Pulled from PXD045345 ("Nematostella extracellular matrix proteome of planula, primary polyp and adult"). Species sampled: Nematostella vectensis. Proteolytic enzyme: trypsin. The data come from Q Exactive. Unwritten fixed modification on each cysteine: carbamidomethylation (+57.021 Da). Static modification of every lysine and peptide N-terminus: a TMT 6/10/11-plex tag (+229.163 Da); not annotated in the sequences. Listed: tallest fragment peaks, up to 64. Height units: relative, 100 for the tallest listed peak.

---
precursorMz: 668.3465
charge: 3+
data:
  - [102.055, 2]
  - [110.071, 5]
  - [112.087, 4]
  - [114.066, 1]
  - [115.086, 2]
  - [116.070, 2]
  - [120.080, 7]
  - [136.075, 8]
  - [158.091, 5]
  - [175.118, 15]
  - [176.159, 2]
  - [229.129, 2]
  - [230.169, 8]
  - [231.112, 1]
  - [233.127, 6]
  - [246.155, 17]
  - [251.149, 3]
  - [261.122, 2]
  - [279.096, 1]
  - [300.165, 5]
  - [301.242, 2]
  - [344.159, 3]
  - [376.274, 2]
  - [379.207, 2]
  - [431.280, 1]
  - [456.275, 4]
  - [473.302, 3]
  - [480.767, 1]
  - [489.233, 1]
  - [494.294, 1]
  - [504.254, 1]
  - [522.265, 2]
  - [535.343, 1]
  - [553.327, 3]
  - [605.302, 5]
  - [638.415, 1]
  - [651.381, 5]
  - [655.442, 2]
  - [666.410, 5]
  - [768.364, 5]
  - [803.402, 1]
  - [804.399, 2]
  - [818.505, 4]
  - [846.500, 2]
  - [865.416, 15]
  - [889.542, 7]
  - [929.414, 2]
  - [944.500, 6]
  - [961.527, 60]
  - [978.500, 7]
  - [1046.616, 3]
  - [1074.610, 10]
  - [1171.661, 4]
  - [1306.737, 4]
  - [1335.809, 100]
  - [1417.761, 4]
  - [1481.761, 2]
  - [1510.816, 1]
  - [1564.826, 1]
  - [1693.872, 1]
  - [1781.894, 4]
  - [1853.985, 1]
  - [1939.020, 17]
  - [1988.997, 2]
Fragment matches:
961.527	b6
246.155	y2
865.416	y7-CH4SO
175.118	y1
1074.610	b7
230.169	intact tag
136.075	immonium Y
978.500	y8-CH4SO
120.080	immonium F
944.500	b6-NH3
768.364	y6-CH4SO
605.302	y5-CH4SO
158.091	y1-NH3
666.410	b4-NH3
456.275	b2-NH3
112.087	immonium R-NH3
818.505	a5
1417.761	b10-CH4SO
1171.661	b8
473.302	b2
1046.616	a7
553.327	b3-NH3
929.414	y7
846.500	b5
102.055	immonium E
522.265	y4
229.129	y2-NH3
1481.761	b10
489.233	PLYD internal
1693.872	b12-CH4SO
504.254	y4-H2O
1564.826	b11-CH4SO
Likeliest peptide: SRPLYDIPYM[Oxidation]FEAR
Estimated confidence: 99%
Modified residues: oxidation on M10
Explained intensity: 53%
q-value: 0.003
Protein: Staphylococcal nuclease domain-containing protein 1 (NEMVEDRAFT_v1g183195, A7RXU0)
Protein's organism: Nematostella vectensis
Precursor neutral mass: 2002.018 Da
Residues the ladder does not order: S1-R2, P3-Y5, Y9-M10, F11-E12